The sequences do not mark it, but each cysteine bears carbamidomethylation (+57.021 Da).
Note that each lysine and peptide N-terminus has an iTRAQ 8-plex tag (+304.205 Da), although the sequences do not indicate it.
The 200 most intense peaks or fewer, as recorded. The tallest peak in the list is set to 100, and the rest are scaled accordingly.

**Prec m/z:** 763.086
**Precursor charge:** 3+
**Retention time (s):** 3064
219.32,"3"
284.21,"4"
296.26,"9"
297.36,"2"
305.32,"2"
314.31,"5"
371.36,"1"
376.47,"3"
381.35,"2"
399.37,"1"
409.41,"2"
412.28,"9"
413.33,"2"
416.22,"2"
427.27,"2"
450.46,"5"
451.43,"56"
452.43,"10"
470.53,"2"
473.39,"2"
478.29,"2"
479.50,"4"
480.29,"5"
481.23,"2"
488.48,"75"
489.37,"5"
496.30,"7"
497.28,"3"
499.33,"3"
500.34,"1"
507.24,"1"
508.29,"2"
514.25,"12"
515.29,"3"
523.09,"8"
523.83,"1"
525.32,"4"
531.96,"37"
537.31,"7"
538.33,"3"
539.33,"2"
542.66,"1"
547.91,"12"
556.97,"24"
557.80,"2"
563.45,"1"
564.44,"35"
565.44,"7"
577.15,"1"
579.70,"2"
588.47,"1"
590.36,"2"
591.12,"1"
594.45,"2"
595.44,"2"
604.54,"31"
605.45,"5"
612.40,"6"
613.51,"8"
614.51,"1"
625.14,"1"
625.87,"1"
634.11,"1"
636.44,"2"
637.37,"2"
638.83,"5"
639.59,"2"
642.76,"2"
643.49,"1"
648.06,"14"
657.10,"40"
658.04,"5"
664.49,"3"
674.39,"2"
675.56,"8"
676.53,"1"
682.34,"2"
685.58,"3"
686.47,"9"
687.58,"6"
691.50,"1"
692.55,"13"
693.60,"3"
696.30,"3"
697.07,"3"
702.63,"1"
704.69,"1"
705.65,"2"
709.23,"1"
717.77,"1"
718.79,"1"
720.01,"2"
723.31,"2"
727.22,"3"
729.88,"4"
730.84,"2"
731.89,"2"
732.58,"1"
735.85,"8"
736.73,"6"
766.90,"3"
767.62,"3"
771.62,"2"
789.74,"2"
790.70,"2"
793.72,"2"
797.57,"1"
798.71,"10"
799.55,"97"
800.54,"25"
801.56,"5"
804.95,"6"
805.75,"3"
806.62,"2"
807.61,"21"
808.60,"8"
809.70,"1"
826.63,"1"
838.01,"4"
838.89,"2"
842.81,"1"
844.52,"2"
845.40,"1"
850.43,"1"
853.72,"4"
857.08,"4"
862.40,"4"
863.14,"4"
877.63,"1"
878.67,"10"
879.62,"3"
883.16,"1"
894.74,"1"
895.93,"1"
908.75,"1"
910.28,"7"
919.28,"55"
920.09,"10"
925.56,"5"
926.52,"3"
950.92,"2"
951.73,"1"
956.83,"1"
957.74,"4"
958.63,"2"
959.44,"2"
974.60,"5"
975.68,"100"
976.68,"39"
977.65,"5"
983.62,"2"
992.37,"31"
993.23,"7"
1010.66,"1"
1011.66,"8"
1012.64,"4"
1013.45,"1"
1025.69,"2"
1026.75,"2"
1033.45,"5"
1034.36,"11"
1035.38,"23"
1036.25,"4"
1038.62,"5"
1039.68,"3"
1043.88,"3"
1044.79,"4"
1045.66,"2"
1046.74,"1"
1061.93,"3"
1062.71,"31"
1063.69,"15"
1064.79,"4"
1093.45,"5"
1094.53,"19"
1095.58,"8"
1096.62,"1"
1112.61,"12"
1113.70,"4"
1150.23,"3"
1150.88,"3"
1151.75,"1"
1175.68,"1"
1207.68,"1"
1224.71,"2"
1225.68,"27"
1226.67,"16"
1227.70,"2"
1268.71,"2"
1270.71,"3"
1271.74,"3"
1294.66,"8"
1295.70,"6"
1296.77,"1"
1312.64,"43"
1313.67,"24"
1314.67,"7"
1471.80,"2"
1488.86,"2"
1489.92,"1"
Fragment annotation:
- b1, 376.47
- y1, 451.43
- y1 isotope, 452.43
- y6^2+, 488.48
- y7-18^2+, 523.09
- y7^2+, 531.96
- b7-18^2+, 547.91
- b7^2+, 556.97
- y2, 564.44
- y2 isotope, 565.44
- b8-18^2+, 604.54
- b9-18^2+, 648.06
- b9^2+, 657.10
- y3-17, 675.56
- y3-17 isotope, 676.53
- b3, 686.47
- y3, 692.55
- y3 isotope, 693.60
- b12^2+, 798.71
- b4, 799.55
- b4 isotope, 800.54
- y4, 807.61
- y4 isotope, 808.60
- y5, 878.67
- y5 isotope, 879.62
- b14^2+, 919.28
- y6, 975.68
- y6 isotope, 976.68
- b6, 1011.66
- b6 isotope, 1012.64
- y7, 1062.71
- y7 isotope, 1063.69
- b7, 1112.61
- b7 isotope, 1113.70
- b8, 1225.68
- b8 isotope, 1226.67
- b9-18, 1294.66
- b9-18 isotope, 1295.70
- b9, 1312.64
- b9 isotope, 1313.67
ID: AM(+15.99)YLPDTLSPADQLK (prob. 0.99)
Modifications: oxidation on M2
Intensity explained: 64%
Bond coverage: 12 of 14
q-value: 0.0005
Precursor neutral mass: 2286.236 Da

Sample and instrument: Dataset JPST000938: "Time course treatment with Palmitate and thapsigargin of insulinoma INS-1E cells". Sample: Rattus rattus. The sample: material: INS-1E insulinoma cells; strain: INS-1E. Proteins were proteolysed with trypsin. Spectra were acquired by CID fragmentation; the instrument was LTQ Orbitrap Velos. MS2 resolution: low (0.5 m/z tolerance).